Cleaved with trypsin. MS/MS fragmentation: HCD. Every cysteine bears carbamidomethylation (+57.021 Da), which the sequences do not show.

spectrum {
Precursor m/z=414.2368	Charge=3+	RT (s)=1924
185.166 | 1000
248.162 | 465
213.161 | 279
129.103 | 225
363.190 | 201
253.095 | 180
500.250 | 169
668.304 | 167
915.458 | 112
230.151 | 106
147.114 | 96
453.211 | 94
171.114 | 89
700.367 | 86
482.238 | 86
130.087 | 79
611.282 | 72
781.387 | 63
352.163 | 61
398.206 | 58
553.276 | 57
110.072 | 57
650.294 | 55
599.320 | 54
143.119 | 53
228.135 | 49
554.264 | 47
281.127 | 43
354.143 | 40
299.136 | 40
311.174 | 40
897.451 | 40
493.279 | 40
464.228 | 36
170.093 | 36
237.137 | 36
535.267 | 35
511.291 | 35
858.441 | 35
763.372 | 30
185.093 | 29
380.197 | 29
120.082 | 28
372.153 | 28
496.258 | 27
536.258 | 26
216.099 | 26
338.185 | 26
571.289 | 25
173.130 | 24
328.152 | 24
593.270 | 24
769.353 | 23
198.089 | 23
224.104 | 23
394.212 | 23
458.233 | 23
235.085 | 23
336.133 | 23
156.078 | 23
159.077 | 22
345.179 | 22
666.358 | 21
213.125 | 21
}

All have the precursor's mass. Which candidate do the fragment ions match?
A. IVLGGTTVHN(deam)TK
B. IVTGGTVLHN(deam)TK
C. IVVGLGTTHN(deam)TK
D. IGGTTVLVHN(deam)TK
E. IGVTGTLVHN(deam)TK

Which one? A, IVLGGTTVHN(deam)TK. Matches among the b and y ions: 10 for A, 5 for B, 5 for C, 7 for D and 6 for E.

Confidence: secure, 99%
Fragment annotation: 147.114 = y1 | 248.162 = y2 | 363.190 = y3 | 500.250 = y4 | 599.320 = y5 | 700.367 = y6 | 858.441 = y8 | 915.458 = y9 | 458.233 = y9^2 | 213.161 = b2 | 129.103 = y1-H2O | 130.087 = y1-NH3 | 230.151 = y2-H2O | 345.179 = y3-H2O | 482.238 = y4-H2O | 897.451 = y9-H2O | 185.166 = a2 | 143.119 = internal-LG-CO | 159.077 = internal-GT | 171.114 = internal-LG | 198.089 = internal-GGT-H2O | 216.099 = internal-GGT | 228.135 = internal-LGG | 237.137 = internal-VH | 253.095 = internal-HN(deam) | 336.133 = internal-HN(deam)T-H2O | 338.185 = internal-TVH | 352.163 = internal-VHN(deam) | 354.143 = internal-HN(deam)T | 453.211 = internal-TVHN(deam) | 110.072 = imm(H)